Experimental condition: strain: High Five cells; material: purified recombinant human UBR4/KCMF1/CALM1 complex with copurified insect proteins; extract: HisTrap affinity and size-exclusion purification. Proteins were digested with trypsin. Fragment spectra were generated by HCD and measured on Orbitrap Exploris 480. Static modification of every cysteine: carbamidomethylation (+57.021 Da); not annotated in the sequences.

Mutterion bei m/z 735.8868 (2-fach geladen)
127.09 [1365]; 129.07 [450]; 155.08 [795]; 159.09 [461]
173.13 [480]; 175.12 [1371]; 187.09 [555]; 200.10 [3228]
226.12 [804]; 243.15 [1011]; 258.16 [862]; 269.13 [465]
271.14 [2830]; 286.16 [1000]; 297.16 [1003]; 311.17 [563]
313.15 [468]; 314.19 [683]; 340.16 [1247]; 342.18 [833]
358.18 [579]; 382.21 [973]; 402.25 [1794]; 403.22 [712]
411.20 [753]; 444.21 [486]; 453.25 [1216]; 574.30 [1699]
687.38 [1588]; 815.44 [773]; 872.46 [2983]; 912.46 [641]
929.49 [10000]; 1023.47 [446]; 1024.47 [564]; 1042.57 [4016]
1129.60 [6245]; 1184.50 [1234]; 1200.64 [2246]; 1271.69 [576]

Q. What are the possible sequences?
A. AGAAASLGGQLGDVQR
Probability: 0.99

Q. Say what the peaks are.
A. b2 = 129.07, y1 = 175.12, b3 = 200.10, a4 = 243.15, b4 = 271.14, a5 = 314.19, b5 = 342.18, y3 = 402.25, b6-H2O = 411.20, y5 = 574.30, y6 = 687.38, y7 = 815.44, y8 = 872.46, y9-NH3 = 912.46, y9 = 929.49, y10 = 1042.57, y11 = 1129.60, y12 = 1200.64, y13 = 1271.69

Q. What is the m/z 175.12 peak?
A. The peak at m/z 175.12 is y1: the last residue (R), charge 1+.

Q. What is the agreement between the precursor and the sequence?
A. The calculated value is m/z 735.8866, and the resulting error is +0.3 ppm.

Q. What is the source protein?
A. Vesicle-trafficking protein SEC22b (LOC113493689, A0A7E5VGZ6), residues 136 to 151.